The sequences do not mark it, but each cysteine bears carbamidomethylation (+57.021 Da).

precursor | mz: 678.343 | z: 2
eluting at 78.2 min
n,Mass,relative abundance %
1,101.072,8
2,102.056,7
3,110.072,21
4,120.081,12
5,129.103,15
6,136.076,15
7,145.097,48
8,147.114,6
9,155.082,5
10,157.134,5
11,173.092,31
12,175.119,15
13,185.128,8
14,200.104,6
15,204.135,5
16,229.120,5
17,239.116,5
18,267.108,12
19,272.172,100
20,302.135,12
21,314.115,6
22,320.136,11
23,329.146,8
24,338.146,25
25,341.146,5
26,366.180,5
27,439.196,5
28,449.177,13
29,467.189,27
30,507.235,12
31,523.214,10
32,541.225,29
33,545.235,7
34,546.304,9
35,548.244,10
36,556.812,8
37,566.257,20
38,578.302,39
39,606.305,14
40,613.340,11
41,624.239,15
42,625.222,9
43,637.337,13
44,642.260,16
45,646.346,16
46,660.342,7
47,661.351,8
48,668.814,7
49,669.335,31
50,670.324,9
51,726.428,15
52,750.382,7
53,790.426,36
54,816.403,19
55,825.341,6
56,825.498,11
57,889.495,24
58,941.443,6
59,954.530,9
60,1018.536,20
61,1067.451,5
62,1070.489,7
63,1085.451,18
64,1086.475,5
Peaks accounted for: 102.056: a1, 110.072: imm(H), 173.092: a2, 175.119: y1, 320.136: b3-H2O, 338.146: b3, 366.180: int HEV, 439.196: a4, 449.177: b4-H2O, 467.189: b4, 507.235: y4, 546.304: y10-CH4SO++, 548.244: b5-H2O, 566.257: b5, 578.302: y10++, 606.305: y5, 613.340: y6-CH4SO, 646.346: p-CH4SO++, 669.335: p-H2O++, 726.428: y7-CH4SO, 750.382: b7, 790.426: y7, 825.498: y8-CH4SO, 889.495: y8, 1018.536: y9
Match: EAHEVLAVAM[+15.9949]NR (almost certain)
Elemental formula: C56H94N18O19S | Backbone bonds with an ion: 7 of 11 | Precursor neutral mass: 1354.671 Da | Stretches of unproven order: E1-A2, L6-A7, A9-N11

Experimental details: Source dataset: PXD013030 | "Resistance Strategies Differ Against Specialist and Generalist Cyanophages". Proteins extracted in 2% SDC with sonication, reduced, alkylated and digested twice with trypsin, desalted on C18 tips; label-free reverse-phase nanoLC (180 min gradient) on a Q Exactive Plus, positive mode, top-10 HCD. Sample conditions: organism: Synechococcus; treatment: cyanophage infection. Proteolytic enzyme: trypsin. MS2 fragmentation method: HCD.